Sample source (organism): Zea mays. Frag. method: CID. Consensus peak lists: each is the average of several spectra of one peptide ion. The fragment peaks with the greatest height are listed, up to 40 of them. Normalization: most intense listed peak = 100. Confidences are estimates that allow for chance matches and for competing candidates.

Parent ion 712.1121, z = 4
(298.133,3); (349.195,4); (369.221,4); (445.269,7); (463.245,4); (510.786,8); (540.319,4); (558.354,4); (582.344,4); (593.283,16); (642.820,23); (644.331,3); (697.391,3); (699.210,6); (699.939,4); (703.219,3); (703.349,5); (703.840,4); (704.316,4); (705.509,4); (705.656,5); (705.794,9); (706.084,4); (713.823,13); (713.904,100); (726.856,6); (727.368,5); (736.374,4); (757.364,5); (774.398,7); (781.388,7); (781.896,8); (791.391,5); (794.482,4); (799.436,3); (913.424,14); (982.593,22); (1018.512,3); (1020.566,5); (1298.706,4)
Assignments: y4 at 445.269; y5 at 558.354; y7 at 794.482; y9 at 1020.566; y9++ at 510.786; y14++ at 781.388; y19+++ at 736.374; b9++ at 593.283; b10++ at 642.820; b12++ at 726.856; b13++ at 791.391; b15++ at 913.424; internal PAE at 298.133; b12++ isotope at 727.368; y14++ isotope at 781.896
Possible sequences:
#1 RKPQEHFFDVPAEEDPEVHLGQLK, 0.90
PTMs: none
Backbone bonds with an ion: 9 of 23
Order not shown by the fragments: R1-E5, H6-D9, P11-A12, E14-D15, P16-E17, V18-H19, G21-K24